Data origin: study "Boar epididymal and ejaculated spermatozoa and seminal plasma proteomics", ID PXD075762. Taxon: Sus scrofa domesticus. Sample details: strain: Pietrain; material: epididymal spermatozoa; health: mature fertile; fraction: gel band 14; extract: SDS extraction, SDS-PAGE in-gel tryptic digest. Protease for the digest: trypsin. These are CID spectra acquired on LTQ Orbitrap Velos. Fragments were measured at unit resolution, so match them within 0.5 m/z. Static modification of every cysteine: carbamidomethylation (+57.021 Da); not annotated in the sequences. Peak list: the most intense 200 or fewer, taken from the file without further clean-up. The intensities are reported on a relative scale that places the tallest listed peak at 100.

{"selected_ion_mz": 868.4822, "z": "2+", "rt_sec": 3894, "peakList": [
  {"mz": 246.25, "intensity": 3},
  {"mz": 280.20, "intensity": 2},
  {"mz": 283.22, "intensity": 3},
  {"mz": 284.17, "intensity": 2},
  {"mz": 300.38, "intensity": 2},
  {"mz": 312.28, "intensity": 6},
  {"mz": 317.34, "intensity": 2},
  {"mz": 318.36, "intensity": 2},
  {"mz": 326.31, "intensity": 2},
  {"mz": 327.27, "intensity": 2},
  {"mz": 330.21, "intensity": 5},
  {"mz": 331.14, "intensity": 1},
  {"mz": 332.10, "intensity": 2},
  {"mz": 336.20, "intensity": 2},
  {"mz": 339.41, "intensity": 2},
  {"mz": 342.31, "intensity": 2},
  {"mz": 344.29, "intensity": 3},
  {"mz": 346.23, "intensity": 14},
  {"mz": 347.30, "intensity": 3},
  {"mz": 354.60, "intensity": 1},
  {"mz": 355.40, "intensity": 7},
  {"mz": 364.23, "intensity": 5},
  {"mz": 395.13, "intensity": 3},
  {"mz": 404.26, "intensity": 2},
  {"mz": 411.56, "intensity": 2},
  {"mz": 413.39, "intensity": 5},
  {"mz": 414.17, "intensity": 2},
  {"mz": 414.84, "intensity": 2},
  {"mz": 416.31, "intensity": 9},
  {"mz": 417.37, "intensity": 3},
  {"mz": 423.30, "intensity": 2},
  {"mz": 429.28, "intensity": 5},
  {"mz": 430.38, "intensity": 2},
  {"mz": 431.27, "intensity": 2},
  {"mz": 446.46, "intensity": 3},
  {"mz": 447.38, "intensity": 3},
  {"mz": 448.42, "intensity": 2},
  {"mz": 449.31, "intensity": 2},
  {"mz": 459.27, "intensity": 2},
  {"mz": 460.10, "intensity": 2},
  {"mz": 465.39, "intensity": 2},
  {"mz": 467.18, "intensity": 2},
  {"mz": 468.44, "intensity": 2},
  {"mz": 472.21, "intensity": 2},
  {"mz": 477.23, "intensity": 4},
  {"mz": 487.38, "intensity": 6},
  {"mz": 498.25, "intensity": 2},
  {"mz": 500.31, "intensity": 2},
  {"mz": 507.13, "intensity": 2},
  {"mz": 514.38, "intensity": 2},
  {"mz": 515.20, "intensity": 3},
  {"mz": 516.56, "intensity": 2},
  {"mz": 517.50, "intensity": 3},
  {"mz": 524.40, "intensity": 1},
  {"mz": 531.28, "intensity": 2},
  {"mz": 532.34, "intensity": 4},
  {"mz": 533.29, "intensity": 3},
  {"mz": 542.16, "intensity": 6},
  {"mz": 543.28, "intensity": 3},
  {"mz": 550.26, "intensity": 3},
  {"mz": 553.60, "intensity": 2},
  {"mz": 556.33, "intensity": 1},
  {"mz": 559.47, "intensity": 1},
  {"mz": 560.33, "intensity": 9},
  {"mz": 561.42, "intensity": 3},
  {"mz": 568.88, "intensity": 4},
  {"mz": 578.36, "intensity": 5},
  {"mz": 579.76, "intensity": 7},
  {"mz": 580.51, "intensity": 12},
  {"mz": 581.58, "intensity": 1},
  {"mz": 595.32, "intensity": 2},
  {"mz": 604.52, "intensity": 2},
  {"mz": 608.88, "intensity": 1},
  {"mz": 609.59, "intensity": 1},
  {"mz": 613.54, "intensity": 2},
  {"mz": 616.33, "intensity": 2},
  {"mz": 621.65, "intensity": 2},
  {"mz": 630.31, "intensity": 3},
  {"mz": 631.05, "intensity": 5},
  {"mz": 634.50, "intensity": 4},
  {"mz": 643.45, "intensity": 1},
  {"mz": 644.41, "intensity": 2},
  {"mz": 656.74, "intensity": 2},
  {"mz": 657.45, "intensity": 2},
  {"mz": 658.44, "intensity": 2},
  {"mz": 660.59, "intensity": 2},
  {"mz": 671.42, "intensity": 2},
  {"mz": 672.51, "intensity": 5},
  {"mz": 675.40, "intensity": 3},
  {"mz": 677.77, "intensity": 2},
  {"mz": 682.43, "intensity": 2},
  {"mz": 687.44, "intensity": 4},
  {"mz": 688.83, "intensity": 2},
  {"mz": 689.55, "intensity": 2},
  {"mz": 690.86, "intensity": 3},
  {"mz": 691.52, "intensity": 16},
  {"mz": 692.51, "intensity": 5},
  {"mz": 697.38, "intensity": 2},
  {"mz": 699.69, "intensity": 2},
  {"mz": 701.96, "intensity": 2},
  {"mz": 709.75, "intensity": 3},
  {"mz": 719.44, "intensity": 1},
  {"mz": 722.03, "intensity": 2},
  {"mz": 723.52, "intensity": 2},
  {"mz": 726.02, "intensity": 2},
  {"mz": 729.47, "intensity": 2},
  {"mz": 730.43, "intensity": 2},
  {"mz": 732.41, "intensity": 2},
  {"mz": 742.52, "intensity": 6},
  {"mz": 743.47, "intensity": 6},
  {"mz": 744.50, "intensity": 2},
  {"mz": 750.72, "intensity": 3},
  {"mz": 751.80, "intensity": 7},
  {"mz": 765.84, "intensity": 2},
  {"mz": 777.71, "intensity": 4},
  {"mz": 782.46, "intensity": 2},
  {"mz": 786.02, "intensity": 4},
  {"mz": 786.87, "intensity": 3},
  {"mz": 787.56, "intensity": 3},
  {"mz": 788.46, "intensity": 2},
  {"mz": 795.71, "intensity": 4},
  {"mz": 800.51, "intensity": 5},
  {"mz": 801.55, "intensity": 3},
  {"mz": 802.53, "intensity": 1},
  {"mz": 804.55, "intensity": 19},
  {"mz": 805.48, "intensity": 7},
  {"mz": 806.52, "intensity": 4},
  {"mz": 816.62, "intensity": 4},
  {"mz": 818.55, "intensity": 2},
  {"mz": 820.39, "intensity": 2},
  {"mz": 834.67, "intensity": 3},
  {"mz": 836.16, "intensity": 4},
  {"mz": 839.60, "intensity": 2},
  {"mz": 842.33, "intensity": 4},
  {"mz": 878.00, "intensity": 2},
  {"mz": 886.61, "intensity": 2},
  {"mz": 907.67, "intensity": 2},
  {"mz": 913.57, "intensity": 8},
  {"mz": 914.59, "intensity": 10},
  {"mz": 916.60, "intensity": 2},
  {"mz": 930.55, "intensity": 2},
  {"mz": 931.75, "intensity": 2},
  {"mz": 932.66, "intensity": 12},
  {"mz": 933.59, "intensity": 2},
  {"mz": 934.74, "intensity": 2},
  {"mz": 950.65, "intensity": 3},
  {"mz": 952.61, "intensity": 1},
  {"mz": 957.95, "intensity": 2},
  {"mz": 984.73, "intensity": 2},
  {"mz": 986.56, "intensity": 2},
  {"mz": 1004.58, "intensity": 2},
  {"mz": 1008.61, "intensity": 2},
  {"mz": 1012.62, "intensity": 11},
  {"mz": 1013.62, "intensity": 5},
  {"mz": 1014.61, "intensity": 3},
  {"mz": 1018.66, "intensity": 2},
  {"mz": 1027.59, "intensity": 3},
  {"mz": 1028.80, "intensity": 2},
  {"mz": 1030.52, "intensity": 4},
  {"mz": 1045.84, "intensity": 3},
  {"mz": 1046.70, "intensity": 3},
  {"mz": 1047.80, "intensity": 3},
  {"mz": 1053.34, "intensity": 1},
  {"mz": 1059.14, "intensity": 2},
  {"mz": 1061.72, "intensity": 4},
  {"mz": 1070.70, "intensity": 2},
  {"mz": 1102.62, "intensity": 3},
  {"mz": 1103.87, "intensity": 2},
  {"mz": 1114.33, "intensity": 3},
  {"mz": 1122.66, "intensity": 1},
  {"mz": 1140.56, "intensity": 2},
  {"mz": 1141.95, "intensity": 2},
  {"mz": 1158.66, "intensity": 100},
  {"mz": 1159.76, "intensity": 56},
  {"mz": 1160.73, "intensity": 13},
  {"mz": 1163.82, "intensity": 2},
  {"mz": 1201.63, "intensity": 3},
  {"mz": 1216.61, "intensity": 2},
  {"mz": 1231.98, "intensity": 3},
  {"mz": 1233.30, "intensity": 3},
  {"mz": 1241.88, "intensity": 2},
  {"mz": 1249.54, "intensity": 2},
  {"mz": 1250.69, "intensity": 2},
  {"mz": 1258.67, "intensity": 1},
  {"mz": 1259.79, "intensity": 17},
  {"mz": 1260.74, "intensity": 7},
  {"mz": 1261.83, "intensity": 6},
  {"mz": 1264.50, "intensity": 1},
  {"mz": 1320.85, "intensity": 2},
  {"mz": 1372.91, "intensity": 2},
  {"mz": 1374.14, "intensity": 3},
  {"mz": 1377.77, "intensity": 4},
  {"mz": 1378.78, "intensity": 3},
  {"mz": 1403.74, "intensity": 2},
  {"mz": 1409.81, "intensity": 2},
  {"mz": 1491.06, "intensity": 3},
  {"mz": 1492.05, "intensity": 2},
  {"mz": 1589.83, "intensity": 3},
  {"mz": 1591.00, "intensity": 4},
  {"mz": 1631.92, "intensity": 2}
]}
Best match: FSELTPEKLGFAGLVK
Reliability: 0.99
Calculated mass: 1734.9556 Da
Mass error: -3.3 ppm
Share of listed intensity explained: 44%
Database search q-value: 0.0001
Fragment ions: 246.25 = y2, 336.20 = a3, 346.23 = b3-H2O, 364.23 = b3, 416.31 = y4, 417.37 = y4 13C, 459.27 = b4-H2O, 477.23 = b4, 487.38 = y5, 560.33 = b5-H2O, 561.42 = b5-H2O 13C, 578.36 = b5, 634.50 = y6, 657.45 = b6-H2O, 675.40 = b6, 691.52 = y7, 692.51 = y7 13C, 787.56 = y8-NH3, 788.46 = y8-NH3 13C, 804.55 = y8, 805.48 = y8 13C, 914.59 = b8-H2O or y9-H2O, 932.66 = y9, 933.59 = y9 13C, 1027.59 = b9-H2O, 1061.72 = y10, 1102.62 = b10, 1158.66 = y11, 1159.76 = y11 13C, 1259.79 = y12, 1260.74 = y12 13C, 1320.85 = b12, 1372.91 = y13, 1377.77 = b13, 1378.78 = b13 13C, 1589.83 = b15